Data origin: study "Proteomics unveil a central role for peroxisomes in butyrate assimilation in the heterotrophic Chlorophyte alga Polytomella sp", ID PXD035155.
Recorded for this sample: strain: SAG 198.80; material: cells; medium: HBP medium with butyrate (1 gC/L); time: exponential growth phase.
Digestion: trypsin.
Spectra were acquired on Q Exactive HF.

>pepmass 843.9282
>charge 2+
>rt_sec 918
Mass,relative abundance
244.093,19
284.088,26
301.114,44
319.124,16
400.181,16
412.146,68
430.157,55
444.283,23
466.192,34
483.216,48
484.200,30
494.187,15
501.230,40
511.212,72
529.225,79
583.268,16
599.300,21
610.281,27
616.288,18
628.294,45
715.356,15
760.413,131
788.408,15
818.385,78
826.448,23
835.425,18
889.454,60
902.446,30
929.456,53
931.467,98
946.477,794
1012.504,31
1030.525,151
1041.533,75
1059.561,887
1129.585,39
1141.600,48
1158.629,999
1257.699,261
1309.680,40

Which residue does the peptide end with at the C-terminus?
Lysine, written K.

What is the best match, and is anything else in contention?
EGDQVVIGEC[Carbamidomethyl]RPLSK
Probability: 99%

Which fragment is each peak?
244.093  int DQ
284.088  b_3-H2O+
301.114  int GDQ
400.181  int GDQV
412.146  b_4-H2O+
430.157  b_4+
444.283  y_4+
501.230  a_5+
511.212  b_5-H2O+
529.225  b_5+
610.281  b_6-H2O+
628.294  b_6+
760.413  y_6+
889.454  y_7+
929.456  y_8-NH3+
946.477  y_8+
1059.561  y_9+
1141.600  y_10-NH3+
1158.629  y_10+
1257.699  y_11+